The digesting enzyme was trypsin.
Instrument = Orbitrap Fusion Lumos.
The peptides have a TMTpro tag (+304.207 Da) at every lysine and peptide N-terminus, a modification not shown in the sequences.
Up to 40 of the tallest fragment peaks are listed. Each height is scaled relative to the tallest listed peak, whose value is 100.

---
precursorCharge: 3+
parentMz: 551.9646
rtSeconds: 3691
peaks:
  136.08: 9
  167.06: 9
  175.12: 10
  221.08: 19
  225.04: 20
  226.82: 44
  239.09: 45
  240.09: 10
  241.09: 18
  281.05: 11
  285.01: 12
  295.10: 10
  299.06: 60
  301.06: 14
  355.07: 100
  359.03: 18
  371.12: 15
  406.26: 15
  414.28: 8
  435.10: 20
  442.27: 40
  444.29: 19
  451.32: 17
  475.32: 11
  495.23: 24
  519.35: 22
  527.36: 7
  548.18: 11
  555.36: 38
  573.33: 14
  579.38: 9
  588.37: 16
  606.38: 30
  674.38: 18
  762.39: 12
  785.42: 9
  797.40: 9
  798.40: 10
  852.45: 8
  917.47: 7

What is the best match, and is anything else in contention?
* TISMDQTEGLVR, 99%

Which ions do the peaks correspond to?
{"y1": 175.12, "b1": 406.26, "y4": 444.29, "b2": 519.35, "y5": 573.33, "b3-H2O": 588.37, "b3": 606.38, "y6": 674.38, "y7-NH3": 785.42, "b5": 852.45, "y8": 917.47}

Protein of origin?
ATP synthase subunit beta (atpD, Q6MGM7), residues 59 to 70.